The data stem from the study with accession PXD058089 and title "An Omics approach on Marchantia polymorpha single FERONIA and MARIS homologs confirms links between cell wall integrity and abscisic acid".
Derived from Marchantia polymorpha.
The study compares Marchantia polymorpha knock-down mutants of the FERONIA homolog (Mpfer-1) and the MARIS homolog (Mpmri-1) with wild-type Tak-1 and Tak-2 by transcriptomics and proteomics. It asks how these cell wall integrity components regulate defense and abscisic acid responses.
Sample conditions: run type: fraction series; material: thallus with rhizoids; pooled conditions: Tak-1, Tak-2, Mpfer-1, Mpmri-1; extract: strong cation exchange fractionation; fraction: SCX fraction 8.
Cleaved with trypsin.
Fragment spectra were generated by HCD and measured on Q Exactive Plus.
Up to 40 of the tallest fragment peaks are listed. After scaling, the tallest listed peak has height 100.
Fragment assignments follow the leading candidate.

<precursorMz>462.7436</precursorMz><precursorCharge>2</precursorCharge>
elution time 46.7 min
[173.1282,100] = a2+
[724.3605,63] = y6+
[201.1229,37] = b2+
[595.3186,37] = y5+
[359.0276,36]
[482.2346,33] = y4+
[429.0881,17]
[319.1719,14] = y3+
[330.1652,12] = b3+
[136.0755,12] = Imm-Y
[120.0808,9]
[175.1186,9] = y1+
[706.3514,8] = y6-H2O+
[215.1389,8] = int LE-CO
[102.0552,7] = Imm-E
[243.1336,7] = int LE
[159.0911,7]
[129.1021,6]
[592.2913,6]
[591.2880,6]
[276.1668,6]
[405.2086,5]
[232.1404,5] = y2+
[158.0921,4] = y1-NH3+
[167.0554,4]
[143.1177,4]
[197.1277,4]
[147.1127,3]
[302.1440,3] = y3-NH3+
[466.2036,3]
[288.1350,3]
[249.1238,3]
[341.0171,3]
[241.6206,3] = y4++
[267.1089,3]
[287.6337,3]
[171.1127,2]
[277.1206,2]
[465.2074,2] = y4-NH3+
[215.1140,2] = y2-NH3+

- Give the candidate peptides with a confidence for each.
  SLELYSGR
Conf.: 99%

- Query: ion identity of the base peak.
  m/z 173.1282 is a2+: the first 2 residues (SL), charge 1+, minus CO.

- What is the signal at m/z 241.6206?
  m/z 241.6206 represents y4++, namely the last 4 residues (YSGR), charge 2+.